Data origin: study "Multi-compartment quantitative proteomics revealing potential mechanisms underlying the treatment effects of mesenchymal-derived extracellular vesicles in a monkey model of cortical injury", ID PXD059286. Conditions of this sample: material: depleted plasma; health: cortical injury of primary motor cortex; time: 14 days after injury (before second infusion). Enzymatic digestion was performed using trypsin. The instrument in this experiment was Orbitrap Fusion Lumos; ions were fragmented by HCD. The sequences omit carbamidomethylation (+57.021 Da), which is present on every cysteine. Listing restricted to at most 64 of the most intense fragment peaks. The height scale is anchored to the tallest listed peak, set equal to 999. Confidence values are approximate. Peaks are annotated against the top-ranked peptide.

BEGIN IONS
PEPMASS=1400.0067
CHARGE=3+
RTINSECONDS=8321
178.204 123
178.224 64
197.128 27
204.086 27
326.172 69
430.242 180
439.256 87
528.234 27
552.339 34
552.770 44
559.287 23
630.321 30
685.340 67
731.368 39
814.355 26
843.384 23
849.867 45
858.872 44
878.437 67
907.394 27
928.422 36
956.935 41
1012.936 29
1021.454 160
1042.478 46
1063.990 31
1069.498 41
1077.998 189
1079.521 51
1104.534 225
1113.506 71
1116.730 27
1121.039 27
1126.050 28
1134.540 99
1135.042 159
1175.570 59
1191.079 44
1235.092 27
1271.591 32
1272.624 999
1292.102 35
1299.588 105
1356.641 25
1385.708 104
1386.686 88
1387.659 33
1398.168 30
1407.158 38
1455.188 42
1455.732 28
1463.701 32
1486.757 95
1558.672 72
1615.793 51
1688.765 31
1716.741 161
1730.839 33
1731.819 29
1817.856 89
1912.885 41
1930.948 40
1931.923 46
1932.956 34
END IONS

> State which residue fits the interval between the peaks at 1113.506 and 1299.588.
Difference 186.082, in line with tryptophan (W) (residue mass 186.079).

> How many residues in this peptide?
Number of residues: 38.

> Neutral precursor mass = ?
4196.998 Da, found by subtracting 1.00728 from the m/z and multiplying the difference by 3.

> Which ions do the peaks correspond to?
y4 430.242, y5 559.287, y6 630.321, y7 731.368, y8 878.437, y10 1104.534, y10²⁺ 552.770, y11 1175.570, y12 1272.624, y13 1385.708, y14 1486.757, y15 1615.793, y16 1730.839, y17 1817.856, y18 1930.948, b5 685.340, b7 928.422, b8 1042.478, b9 1113.506, b10 1299.588, b13 1558.672, b15 1716.741, b15²⁺ 858.872, b16²⁺ 907.394, b17²⁺ 956.935, b18²⁺ 1021.454, b19²⁺ 1077.998, b20²⁺ 1134.540, b21²⁺ 1191.079, b23²⁺ 1292.102, b24²⁺ 1356.641, b25²⁺ 1407.158, b26²⁺ 1463.701, b14-H2O²⁺ 814.355, b15-H2O²⁺ 849.867, b18-NH3²⁺ 1012.936, b26-NH3²⁺ 1455.188, a10 1271.591, internal PV 197.128, internal PVE 326.172, internal PVEL 439.256, internal PVELI 552.339, b20²⁺ M+1 1135.042

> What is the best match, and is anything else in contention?
1) YRLHDNENAWSGDSAPVELILSDETLPAPEFTAEPASR (secure)